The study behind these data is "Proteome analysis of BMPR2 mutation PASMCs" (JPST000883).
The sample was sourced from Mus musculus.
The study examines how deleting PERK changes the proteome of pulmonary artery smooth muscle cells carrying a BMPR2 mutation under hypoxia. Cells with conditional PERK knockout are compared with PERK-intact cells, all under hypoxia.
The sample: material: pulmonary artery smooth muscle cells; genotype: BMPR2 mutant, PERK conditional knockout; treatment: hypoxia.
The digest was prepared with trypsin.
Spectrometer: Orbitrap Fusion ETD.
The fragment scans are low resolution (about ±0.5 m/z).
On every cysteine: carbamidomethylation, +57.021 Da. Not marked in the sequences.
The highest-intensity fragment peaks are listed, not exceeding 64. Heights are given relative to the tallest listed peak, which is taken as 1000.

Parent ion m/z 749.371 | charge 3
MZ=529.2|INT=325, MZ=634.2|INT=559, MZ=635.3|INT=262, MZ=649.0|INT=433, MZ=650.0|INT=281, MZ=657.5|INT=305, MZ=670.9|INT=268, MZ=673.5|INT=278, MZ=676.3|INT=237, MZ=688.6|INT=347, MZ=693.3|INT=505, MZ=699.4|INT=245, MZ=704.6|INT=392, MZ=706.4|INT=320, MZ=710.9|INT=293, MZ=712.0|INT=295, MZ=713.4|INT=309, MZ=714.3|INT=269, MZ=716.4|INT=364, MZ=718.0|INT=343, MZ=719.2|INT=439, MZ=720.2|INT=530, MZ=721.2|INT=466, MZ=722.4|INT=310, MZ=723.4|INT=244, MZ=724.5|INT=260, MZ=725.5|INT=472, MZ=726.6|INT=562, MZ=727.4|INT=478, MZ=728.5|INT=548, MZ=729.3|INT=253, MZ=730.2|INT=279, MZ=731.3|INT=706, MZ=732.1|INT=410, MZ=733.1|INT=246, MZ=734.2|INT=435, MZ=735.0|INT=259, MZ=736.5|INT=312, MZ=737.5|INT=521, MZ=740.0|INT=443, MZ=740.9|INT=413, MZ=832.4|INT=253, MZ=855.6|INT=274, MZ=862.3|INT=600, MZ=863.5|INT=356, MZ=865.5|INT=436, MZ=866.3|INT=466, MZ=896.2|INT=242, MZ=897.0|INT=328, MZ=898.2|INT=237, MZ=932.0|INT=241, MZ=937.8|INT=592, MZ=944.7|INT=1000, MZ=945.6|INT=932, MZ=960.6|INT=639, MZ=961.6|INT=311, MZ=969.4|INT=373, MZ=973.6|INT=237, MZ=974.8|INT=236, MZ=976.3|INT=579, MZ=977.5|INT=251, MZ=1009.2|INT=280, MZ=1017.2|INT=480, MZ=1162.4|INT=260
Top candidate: VNLKKPCPFWNDINQCGR
Estimated confidence: almost certain, 99%
Formula: C98H152N30O27S2 | Explained intensity: 21% | Backbone bonds with an ion: 8 of 17 | From protein: ERO1-like protein alpha (Ero1a, Q8R180) | Species: Mus musculus | Observed mass: 2245.091 Da | Stretches of unproven order: V1-N2, P6-F9, D12-I13, N14-R18
Marked peaks: 634.2 -> y5, 635.3 -> y5 iso1, 693.3 -> b11^2+, 730.2 -> y6-NH3, 832.4 -> y13^2+, 862.3 -> y7, 863.5 -> y7 iso1, 896.2 -> y14^2+, 960.6 -> y15^2+, 976.3 -> y8, 977.5 -> y8 iso1, 1017.2 -> y16^2+, 1162.4 -> y9